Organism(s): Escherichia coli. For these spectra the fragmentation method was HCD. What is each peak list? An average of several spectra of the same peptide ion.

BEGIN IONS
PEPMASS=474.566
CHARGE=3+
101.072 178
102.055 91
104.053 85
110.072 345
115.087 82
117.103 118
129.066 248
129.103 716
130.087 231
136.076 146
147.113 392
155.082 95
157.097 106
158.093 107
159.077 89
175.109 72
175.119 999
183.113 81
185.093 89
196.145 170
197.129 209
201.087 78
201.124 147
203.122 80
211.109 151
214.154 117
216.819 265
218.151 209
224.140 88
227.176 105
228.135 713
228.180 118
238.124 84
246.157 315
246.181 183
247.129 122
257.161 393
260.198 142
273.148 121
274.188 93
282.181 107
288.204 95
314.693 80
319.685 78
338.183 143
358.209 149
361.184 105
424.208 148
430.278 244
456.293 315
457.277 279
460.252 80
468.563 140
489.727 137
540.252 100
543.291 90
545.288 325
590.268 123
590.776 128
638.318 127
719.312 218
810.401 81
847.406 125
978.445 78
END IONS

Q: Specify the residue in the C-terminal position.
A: Arginine, i.e. R.

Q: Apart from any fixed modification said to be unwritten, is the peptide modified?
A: No.

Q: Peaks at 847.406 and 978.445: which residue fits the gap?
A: The observed gap, 131.039, agrees with the residue mass of methionine (M), 131.040.

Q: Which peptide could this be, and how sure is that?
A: QLTTMKEDHYR
Probability: 99%

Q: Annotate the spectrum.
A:
| m/z | ion |
|---|---|
| 101.07 | a(1) |
| 102.06 | immonium E |
| 104.05 | immonium M |
| 110.07 | immonium H |
| 136.08 | immonium Y |
| 158.09 | y(1)-NH3 |
| 175.12 | y(1) |
| 214.15 | a(2) |
| 224.14 | b(2)-H2O |
| 238.12 | y(3)++ |
| 338.18 | y(2) |
| 424.21 | y(6)++ |
| 468.56 | precursor-H2O+++ |
| 489.73 | y(7)++ |
| 540.25 | y(8)++ |
| 590.27 | y(4) |
| 590.78 | y(9)++ |
| 638.32 | y(10)-H2O++ |
| 719.31 | y(5) |
| 847.41 | y(6) |
| 978.45 | y(7) |